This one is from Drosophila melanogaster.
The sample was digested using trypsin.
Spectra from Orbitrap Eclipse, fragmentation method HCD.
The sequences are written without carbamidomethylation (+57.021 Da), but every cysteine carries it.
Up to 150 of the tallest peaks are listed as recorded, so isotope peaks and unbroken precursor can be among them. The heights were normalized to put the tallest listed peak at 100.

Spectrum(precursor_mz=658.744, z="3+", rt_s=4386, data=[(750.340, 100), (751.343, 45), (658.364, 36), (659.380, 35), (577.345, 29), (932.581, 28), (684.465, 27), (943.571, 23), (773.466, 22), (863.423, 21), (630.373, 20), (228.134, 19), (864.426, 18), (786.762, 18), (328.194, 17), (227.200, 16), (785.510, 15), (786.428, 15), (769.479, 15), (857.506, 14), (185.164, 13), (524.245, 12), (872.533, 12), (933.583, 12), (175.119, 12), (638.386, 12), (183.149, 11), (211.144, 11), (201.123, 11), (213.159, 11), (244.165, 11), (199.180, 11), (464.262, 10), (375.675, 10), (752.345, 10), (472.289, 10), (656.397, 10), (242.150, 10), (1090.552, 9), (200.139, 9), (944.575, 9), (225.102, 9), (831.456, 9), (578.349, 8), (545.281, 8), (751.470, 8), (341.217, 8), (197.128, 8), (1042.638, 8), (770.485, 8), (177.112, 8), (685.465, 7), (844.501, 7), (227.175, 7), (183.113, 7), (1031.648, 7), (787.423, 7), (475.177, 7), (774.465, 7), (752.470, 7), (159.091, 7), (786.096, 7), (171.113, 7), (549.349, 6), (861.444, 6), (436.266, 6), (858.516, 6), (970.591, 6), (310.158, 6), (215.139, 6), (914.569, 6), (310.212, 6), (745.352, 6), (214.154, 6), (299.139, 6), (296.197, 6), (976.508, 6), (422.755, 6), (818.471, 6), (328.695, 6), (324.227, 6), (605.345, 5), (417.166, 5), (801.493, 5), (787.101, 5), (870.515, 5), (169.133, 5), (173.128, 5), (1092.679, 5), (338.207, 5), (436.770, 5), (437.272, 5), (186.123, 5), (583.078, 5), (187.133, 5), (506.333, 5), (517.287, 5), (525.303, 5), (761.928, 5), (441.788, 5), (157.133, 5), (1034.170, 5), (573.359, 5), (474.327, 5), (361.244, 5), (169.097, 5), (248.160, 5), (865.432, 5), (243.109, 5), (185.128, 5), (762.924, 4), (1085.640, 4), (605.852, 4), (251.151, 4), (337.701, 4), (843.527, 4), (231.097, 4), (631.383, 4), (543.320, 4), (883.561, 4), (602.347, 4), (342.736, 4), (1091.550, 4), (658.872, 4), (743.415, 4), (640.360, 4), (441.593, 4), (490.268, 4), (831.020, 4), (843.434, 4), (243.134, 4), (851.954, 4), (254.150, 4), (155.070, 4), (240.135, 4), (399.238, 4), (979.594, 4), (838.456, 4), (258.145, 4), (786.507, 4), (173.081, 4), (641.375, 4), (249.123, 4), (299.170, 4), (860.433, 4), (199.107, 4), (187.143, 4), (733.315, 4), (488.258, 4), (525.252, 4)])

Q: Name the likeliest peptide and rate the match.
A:
1) VVQHLPVVAVFTPIILTK (99%)

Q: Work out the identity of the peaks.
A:
| m/z | ion |
|---|---|
| 248.160 | y2 |
| 361.244 | y3 |
| 474.327 | y4 |
| 684.465 | y6 |
| 342.736 | y6++ |
| 785.510 | y7 |
| 932.581 | y8 |
| 1031.648 | y9 |
| 464.262 | b4 |
| 577.345 | b5 |
| 337.701 | b6++ |
| 773.466 | b7 |
| 872.533 | b8 |
| 943.571 | b9 |
| 472.289 | b9++ |
| 1042.638 | b10 |
| 436.266 | a4 |
| 549.349 | a5 |
| 296.197 | internal PVV |
| 310.212 | internal LPV |
| 324.227 | internal PII |
| 578.349 | b5 13C |
| 685.465 | y6 13C |
| 774.465 | b7 13C |
| 786.507 | y7 13C |
| 933.583 | y8 13C |
| 944.575 | b9 13C |

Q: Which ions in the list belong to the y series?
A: y2, y3, y4, y6, y7, y8 and y9.

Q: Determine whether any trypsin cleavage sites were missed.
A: No missed cleavages.

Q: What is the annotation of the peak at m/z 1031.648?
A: Assignment for m/z 1031.648: y9, i.e. the last 9 residues (VFTPIILTK), charge 1+.